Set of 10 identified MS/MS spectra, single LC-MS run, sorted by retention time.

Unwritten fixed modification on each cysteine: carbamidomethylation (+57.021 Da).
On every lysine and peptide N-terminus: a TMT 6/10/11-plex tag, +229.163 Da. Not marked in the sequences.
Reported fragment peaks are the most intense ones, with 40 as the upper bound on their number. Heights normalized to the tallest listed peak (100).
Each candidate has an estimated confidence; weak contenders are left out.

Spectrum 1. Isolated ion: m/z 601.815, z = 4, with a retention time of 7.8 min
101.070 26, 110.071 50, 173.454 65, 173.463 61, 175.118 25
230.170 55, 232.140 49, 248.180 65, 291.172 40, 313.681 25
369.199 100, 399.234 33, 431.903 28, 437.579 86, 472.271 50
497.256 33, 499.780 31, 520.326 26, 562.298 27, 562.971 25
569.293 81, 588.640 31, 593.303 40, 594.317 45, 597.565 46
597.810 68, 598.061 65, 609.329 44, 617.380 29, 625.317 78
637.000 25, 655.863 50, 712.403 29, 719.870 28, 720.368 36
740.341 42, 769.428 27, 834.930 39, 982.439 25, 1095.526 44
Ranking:
#1 NQHQTKNLNQDQQHGR, 90%
What each peak is: 101.070 is immonium Q, 110.071 is immonium H, 175.118 is y1, 230.170 is tag ion, 232.140 is y2, 369.199 is y3, 399.234 is b6+++, 472.271 is b2, 497.256 is y4, 597.565 is precursor-NH3++++, 597.810 is precursor-NH3++++ isotope, 598.061 is precursor-NH3++++ 2nd isotope, 609.329 is b3, 625.317 is y5, 720.368 is b4-NH3, 740.341 is y6, 982.439 is y8, 1095.526 is y9

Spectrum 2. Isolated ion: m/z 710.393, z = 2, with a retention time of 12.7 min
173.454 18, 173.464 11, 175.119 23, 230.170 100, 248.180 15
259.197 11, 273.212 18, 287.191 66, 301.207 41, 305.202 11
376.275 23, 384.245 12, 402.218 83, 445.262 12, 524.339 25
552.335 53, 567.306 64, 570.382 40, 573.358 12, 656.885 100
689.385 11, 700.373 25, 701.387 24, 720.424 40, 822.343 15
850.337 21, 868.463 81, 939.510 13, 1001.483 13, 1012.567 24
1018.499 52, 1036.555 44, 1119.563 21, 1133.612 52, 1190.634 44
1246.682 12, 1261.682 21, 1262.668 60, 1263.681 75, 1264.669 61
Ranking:
#1 GPPAPAPAASGAAR, 90%
What each peak is: 175.119 is y1, 230.170 is tag ion, 259.197 is a1, 287.191 is b1, 384.245 is b2, 524.339 is a4, 552.335 is b4, 567.306 is y13++, 700.373 is y8, 701.387 is precursor-H2O++, 720.424 is b6, 868.463 is y10, 939.510 is y11, 1036.555 is y12, 1133.612 is y13

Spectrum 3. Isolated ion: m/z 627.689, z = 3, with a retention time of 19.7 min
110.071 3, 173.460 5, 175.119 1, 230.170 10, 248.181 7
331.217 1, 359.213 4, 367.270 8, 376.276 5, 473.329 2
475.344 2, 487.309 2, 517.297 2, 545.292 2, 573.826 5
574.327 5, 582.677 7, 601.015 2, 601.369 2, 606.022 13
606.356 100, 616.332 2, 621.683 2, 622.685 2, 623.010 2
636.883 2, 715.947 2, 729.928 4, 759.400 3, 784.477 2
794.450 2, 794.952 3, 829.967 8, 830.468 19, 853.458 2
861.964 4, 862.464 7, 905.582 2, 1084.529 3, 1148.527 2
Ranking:
#1 EWAM[Oxidation]NVGDKK, 90%
What each peak is: 230.170 is tag ion, 331.217 is a1, 359.213 is b1, 367.270 is y2++, 376.276 is y1, 517.297 is a2, 545.292 is b2, 606.356 is precursor-CH4SO+++, 616.332 is b3, 621.683 is precursor-H2O+++, 905.582 is y4, 1084.529 is b8-CH4SO, 1148.527 is b8

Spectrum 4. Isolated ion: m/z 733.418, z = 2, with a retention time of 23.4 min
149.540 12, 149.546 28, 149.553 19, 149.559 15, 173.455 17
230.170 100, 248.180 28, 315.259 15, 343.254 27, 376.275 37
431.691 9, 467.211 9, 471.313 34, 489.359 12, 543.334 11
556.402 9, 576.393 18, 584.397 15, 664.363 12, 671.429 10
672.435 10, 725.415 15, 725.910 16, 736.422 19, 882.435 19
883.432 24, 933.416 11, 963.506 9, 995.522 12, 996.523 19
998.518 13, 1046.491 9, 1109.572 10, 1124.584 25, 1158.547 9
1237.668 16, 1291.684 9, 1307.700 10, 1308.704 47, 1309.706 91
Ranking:
#1 LQISMCQK, 99%
What each peak is: 230.170 is tag ion, 315.259 is a1, 343.254 is b1, 376.275 is y1, 471.313 is b2, 556.402 is a3, 584.397 is b3, 664.363 is y3, 671.429 is b4, 882.435 is y5, 995.522 is y6

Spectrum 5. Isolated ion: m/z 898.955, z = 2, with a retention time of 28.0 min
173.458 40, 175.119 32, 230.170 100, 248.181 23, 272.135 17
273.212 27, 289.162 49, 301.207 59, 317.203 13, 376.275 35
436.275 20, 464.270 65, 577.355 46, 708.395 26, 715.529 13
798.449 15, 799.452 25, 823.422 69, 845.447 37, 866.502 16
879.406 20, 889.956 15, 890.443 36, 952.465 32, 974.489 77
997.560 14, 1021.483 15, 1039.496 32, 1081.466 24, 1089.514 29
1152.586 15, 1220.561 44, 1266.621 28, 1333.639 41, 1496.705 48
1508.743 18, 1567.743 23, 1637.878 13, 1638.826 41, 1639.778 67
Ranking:
#1 AYLMDESLNLENR, 99%
What each peak is: 175.119 is y1, 230.170 is tag ion, 272.135 is y2-NH3, 273.212 is a1, 289.162 is y2, 301.207 is b1, 436.275 is a2, 464.270 is b2, 577.355 is b3, 708.395 is b4, 823.422 is b5, 845.447 is y7, 889.956 is precursor-H2O++, 890.443 is precursor-NH3++, 952.465 is b6, 974.489 is y8, 1021.483 is b7-H2O, 1039.496 is b7, 1089.514 is y9, 1152.586 is b8, 1220.561 is y10, 1266.621 is b9, 1333.639 is y11, 1496.705 is y12, 1508.743 is b11

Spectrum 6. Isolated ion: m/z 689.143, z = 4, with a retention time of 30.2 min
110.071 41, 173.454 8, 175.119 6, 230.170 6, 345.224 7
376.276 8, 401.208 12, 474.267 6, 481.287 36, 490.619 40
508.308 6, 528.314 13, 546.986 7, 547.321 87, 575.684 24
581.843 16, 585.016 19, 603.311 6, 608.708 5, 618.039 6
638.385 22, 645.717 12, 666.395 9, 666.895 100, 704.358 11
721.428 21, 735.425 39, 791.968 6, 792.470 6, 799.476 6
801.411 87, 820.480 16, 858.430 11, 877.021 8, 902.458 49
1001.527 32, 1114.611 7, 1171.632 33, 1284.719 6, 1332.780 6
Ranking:
#1 KQNWFLGHLGLVTPTEEGLR, 99%
What each peak is: 110.071 is immonium H, 175.119 is y1, 230.170 is tag ion, 345.224 is y3, 401.208 is y7++, 474.267 is y4, 490.619 is b8+++, 508.308 is b4++, 528.314 is b9+++, 547.321 is b10+++, 581.843 is b5++, 585.016 is b11+++, 603.311 is y5, 618.039 is b12+++, 638.385 is b6++, 666.895 is b7++, 704.358 is y6, 735.425 is b8++, 791.968 is b9++, 792.470 is b9++ isotope, 801.411 is y7, 820.480 is b10++, 877.021 is b11++, 902.458 is y8, 1001.527 is y9, 1114.611 is y10, 1171.632 is y11, 1284.719 is y12, 1332.780 is b7

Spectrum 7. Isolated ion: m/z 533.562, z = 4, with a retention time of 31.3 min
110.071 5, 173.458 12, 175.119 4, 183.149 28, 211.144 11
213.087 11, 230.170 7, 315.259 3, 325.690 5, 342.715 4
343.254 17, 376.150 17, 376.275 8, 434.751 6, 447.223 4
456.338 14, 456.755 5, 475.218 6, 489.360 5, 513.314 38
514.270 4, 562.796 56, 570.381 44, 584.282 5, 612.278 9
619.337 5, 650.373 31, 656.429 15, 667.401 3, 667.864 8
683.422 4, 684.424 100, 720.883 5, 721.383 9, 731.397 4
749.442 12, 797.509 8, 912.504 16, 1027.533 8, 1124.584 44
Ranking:
#1 LLNNLPLPDYVHPQLR, 99%
What each peak is: 110.071 is immonium H, 175.119 is y1, 183.149 is internal-LP-CO, 211.144 is internal-LP, 213.087 is internal-PD, 230.170 is tag ion, 315.259 is a1, 325.690 is y5++, 343.254 is b1, 376.150 is internal-PDY, 456.338 is b2, 456.755 is y7++, 475.218 is internal-PDYV, 513.314 is y4, 514.270 is y8++, 562.796 is y9++, 570.381 is b3, 612.278 is internal-PDYVH, 619.337 is y10++, 650.373 is y5, 656.429 is a4, 667.401 is b4-NH3, 667.864 is y11++, 684.424 is b4, 749.442 is y6, 797.509 is b5, 912.504 is y7, 1027.533 is y8, 1124.584 is y9

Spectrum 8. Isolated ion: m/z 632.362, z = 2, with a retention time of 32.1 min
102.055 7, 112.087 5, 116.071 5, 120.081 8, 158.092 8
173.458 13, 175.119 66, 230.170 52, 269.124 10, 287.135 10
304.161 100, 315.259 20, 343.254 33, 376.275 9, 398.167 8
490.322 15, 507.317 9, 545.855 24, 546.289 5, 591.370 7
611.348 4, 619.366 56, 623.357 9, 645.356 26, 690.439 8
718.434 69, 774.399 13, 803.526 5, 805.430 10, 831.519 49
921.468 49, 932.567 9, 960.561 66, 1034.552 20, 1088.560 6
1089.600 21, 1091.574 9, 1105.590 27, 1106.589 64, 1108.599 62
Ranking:
#1 LFEVLEER, 99%
What each peak is: 102.055 is immonium E, 112.087 is immonium R-NH3, 120.081 is immonium F, 158.092 is y1-NH3, 175.119 is y1, 230.170 is tag ion, 287.135 is y2-NH3, 304.161 is y2, 315.259 is a1, 343.254 is b1, 490.322 is b2, 546.289 is y4, 591.370 is a3, 619.366 is b3, 623.357 is precursor-H2O++, 645.356 is y5, 690.439 is a4, 718.434 is b4, 774.399 is y6, 803.526 is a5, 831.519 is b5, 921.468 is y7, 932.567 is a6, 960.561 is b6, 1089.600 is b7

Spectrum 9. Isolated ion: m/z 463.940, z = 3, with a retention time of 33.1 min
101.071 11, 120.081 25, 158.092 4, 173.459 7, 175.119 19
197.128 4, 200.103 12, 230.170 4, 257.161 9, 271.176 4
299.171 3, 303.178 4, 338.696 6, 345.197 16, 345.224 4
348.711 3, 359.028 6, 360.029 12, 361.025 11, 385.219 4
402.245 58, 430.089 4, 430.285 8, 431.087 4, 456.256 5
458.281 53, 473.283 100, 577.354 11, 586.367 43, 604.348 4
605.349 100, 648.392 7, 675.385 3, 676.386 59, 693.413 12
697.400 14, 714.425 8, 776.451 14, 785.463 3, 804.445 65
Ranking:
#1 DLFAQIAGAVR, 99%
What each peak is: 101.071 is immonium Q, 120.081 is immonium F, 158.092 is y1-NH3, 175.119 is y1, 200.103 is internal-AQ, 230.170 is tag ion, 257.161 is y2-NH3, 299.171 is internal-AGAV, 345.197 is b1, 345.224 is y3, 385.219 is y4-NH3, 402.245 is y4, 430.285 is a2, 456.256 is y5-NH3, 458.281 is b2, 473.283 is y5, 577.354 is a3, 586.367 is y6, 605.349 is b3, 648.392 is a4, 676.386 is b4, 697.400 is y7-NH3, 714.425 is y7, 776.451 is a5, 785.463 is y8, 804.445 is b5

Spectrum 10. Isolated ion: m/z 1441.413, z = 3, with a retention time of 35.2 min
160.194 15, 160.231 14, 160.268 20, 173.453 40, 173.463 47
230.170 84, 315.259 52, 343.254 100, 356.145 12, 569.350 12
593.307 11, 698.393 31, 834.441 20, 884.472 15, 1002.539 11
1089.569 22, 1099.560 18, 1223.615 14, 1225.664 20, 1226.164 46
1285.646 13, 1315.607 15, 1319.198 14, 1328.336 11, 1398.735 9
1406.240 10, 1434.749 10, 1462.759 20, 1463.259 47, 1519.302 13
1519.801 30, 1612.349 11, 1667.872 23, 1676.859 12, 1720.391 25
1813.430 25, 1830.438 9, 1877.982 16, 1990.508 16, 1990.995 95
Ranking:
#1 LPEEWSQWLGGSSWPGYVRPLPPAAIESPAVAAPAYSR, 90%
What each peak is: 230.170 is tag ion, 315.259 is a1, 343.254 is b1, 356.145 is internal-PEE, 569.350 is b3, 593.307 is y5, 698.393 is b4, 834.441 is y8, 884.472 is b5, 1002.539 is y10, 1089.569 is y11, 1099.560 is b7, 1225.664 is y24++, 1226.164 is y24++ isotope, 1285.646 is b8, 1398.735 is b9, 1462.759 is y29++, 1463.259 is y29++ isotope, 1519.302 is y30++, 1519.801 is y30++ isotope, 1612.349 is y31++, 1667.872 is y17, 1990.508 is y37++

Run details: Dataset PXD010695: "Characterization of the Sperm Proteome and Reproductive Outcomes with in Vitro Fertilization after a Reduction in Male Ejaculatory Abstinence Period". The biological source of the sample is Homo sapiens. The sample: material: sperm from semen; clinical group: normal. Proteins were cut into peptides with trypsin. Spectra were recorded on Orbitrap Fusion using HCD fragmentation.